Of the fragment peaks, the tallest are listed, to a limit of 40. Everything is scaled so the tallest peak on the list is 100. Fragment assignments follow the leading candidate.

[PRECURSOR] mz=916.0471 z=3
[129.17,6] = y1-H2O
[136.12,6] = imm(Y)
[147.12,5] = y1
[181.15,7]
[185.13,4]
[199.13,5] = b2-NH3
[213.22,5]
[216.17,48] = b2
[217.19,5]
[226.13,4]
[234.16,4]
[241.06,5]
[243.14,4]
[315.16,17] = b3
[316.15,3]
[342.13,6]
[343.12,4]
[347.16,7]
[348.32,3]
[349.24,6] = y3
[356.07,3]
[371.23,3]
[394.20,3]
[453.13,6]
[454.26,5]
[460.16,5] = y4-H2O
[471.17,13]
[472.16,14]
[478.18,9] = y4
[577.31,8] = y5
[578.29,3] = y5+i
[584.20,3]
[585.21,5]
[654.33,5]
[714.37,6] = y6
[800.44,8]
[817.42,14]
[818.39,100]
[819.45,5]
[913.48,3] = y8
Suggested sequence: SQVIEEDYDDEQNTS(ph)AQHVESDK - 0.50; or SQVIEEDYDDEQNT(ph)SAQHVESDK - 0.30; or SQVIEEDY(ph)DDEQNTSAQHVESDK - 0.10
The peaks do not settle the modification site.
Neutral mass: 2745.119 Da

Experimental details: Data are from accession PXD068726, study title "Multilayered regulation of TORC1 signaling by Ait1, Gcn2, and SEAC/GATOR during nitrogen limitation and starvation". Species of origin: Saccharomyces cerevisiae. The study examines how the TORC1 regulators Ait1, Gcn2 and SEAC/GATOR tune TORC1 signalling in budding yeast as cells shift from glutamine to proline medium and then to complete nitrogen starvation. Phosphoproteomics, with total protein measured from the enrichment flow-through, is compared across mutant strains and nitrogen conditions. The protease here was trypsin. Which instrument? Orbitrap Fusion Lumos. Low-resolution MS/MS; allow 0.5 m/z on fragment masses.